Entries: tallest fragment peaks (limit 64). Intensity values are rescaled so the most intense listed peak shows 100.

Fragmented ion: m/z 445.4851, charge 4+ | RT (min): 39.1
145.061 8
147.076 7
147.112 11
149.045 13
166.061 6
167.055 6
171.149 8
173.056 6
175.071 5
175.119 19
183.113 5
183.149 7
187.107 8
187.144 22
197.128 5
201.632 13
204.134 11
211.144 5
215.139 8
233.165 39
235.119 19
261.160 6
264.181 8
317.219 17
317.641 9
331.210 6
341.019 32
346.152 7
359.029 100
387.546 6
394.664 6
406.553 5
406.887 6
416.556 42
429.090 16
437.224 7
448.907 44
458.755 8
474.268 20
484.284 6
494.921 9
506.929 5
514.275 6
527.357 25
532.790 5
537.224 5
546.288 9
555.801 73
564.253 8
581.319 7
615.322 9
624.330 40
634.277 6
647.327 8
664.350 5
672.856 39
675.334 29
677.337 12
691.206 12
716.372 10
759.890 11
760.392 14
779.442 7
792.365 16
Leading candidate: FLSSPHYTTLTEARR (99%)
PTMs: none
Calculated mass: 1777.9111 Da
Explained intensity: 48%
Protein: Alpha-mannosidase 2 (Man2a1, P27046)
Organism: Mus musculus
Observed mass: 1777.911 Da
Residues whose order the peaks leave open: F1-L2, T8-E12, A13-R14
Fragment annotation: 147.076 is internal SS-CO, 175.071 is internal SS, 175.119 is y1, 187.144 is internal TL-CO, 197.128 is internal TL-H2O, 201.632 is y3^2+, 215.139 is internal TL, 233.165 is a2, 235.119 is internal PH, 261.160 is b2, 416.556 is y10^3+, 448.907 is y11^3+, 474.268 is y8^2+, 506.929 is y13^3+, 555.801 is y9^2+, 615.322 is y5-NH3, 624.330 is y10^2+, 664.350 is y11-NH3^2+, 672.856 is y11^2+, 716.372 is y12^2+, 759.890 is y13^2+, 760.392 is y13^2+ 13C

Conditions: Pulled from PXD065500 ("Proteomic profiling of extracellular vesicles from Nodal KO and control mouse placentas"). The analysed material came from Mus musculus. Recorded for this sample: material: placental extracellular vesicles; time: embryonic day 10.5; extract: size exclusion chromatography EVs, gel band. The protease here was trypsin. Acquired on Orbitrap Fusion.